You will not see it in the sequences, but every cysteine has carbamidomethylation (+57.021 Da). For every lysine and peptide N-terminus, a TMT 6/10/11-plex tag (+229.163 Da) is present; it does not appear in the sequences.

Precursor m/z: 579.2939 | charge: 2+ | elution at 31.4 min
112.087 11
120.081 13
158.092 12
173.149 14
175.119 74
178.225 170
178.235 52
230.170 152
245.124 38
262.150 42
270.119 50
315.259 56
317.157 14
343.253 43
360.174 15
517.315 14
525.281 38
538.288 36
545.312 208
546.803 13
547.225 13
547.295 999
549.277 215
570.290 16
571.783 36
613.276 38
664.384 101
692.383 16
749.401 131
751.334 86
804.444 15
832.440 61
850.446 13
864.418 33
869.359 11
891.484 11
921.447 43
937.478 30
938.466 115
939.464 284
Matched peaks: 175.119 [y1], 262.150 [y2], 613.276 [y5], 343.253 [b1], 545.312 [b3], 692.383 [b4], 749.401 [b5], 158.092 [y1-NH3], 245.124 [y2-NH3], 549.277 [y5-CH4SO], 751.334 [y7-CH4SO], 832.440 [b6-CH4SO], 315.259 [a1], 517.315 [a3], 664.384 [a4], 547.295 [precursor-CH4SO++], 570.290 [precursor-H2O++], 112.087 [R-NH3 immonium], 120.081 [F immonium], 230.170 [cleaved tag]
Call: ISDFGM(+15.99)SR (near certain)
Modifications: oxidation on M6
Precursor mass error: -1.5 ppm
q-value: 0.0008
Measured neutral mass: 1156.573 Da
Stretches of unproven order: S2-D3

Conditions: Species of origin: Rattus norvegicus. The protease used was trypsin. Fragmentation: HCD; instrument: Q Exactive.